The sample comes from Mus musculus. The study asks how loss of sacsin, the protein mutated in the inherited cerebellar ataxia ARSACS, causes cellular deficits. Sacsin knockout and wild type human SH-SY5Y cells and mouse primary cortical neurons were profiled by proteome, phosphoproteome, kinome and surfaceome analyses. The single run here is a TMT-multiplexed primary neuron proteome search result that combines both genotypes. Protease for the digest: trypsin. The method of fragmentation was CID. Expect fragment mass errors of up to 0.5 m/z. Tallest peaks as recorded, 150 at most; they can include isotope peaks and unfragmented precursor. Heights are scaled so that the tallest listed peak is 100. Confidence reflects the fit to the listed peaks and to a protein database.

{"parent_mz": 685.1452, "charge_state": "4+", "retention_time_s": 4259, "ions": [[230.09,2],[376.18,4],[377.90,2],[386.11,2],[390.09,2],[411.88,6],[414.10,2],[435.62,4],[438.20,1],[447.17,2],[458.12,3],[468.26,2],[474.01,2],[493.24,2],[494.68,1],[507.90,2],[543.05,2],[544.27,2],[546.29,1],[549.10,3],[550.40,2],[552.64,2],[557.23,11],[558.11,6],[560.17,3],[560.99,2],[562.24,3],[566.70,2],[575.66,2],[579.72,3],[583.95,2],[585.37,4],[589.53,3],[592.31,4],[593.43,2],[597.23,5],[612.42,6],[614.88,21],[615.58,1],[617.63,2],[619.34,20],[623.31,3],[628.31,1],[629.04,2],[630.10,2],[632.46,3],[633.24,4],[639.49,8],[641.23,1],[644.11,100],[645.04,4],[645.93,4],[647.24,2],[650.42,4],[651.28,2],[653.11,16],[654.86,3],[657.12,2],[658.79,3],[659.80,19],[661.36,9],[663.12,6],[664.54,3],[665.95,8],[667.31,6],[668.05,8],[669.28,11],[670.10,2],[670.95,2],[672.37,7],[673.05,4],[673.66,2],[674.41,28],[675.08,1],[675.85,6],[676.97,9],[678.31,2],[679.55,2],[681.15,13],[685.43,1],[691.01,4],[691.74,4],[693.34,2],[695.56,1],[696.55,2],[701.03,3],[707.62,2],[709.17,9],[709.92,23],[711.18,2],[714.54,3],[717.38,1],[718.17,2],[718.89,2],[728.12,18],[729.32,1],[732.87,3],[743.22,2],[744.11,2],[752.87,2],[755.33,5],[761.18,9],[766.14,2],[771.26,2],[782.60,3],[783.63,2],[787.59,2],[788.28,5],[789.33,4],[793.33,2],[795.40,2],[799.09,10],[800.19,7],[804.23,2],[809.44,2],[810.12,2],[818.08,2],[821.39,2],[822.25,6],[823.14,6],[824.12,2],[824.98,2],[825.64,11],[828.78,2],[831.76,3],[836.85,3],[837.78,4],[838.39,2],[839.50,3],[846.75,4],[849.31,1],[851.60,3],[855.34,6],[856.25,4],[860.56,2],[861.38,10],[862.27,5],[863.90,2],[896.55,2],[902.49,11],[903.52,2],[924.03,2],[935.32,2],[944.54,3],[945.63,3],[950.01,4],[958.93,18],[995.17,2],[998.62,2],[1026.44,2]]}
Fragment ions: 458.12 is y4, 557.23 is y5, 661.36 is y11^2, 672.37 is b4, 653.11 is b8^2, 902.49 is b12^2, 958.93 is b13^2, 644.11 is b8-18^2 or a4
Call: (+229.16)-ALEEAGFK(+229.16)LPC(+57.02)QLHQVIVAR [very high]
PTMs: a TMT 6/10/11-plex tag on the N-terminus, a TMT 6/10/11-plex tag on K8 and carbamidomethylation on C11
Mass error: +0.1 ppm
Backbone bonds with an ion: 7 of 19